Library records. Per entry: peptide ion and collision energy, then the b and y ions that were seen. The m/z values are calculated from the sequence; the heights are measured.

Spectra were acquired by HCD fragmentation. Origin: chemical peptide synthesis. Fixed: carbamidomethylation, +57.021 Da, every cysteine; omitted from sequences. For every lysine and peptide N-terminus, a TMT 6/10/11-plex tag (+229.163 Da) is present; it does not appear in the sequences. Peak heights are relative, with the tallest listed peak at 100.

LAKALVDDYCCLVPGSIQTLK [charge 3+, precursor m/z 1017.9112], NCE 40
343.254 11 b1
376.276 40 y1
386.278 6 b3 2+
414.291 7 b2
421.797 14 b4 2+
478.339 23 b5 2+
489.360 23 y2
527.873 18 b6 2+
536.832 4 y8 2+
585.387 39 b7 2+
590.407 31 y3
642.900 100 b8 2+
718.466 25 y4
724.432 28 b9 2+
771.549 12 b3
804.447 28 b10 2+
831.550 7 y5
842.586 12 b4
884.462 17 b11 2+
918.582 6 y6
941.004 3 b12 2+
955.670 12 b5
975.604 9 y7
1054.739 8 b6
1072.656 64 y8
1169.766 9 b7
1171.725 6 y9
1284.793 17 b8
1447.856 5 b9
1607.887 2 b10
1767.933 2 y13

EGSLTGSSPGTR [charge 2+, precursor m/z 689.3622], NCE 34
175.119 100 y1
276.167 8 y2
333.188 4 y3
359.213 71 b1
416.234 26 b2
430.241 71 y4
503.266 68 b3
517.273 17 y5
604.305 8 y6
616.350 61 b4
661.326 35 y7
717.398 37 b5
762.374 42 y8
774.419 46 b6
861.452 64 b7
875.458 23 y9
948.484 68 b8
962.490 20 y10
1019.512 100 y11
1102.558 13 b10

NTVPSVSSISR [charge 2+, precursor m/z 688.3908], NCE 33
175.119 39 y1
262.151 7 y2
344.213 39 b1
375.235 3 y3
445.261 65 b2
462.267 4 y4
544.329 100 b3
549.299 7 y5
648.367 3 y6
728.414 9 b5
735.400 4 y7
827.482 8 b6
832.452 85 y8
914.514 5 b7
931.521 14 y9
1001.547 9 b8
1032.568 17 y10
1114.631 3 b9
1201.663 9 b10

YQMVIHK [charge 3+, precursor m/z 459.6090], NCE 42
257.171 32 y2 2+
313.713 1 y3 2+
376.276 69 y1
393.234 29 b1
513.335 42 y2
521.292 100 b2
626.419 9 y3
652.333 49 b3
725.487 1 y4
751.401 12 b4
864.485 1 b5

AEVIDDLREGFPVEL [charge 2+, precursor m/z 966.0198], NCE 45
132.102 3 y1
261.145 4 y2
301.207 49 b1
360.213 2 y3
430.250 100 b2
457.266 10 y4
529.318 46 b3
571.324 2 b8 2+
604.334 2 y5
642.402 13 b4
757.429 17 b5
872.456 34 b6
946.499 20 y8
985.540 4 b7
1059.583 15 y9
1174.610 3 y10
1289.637 2 y11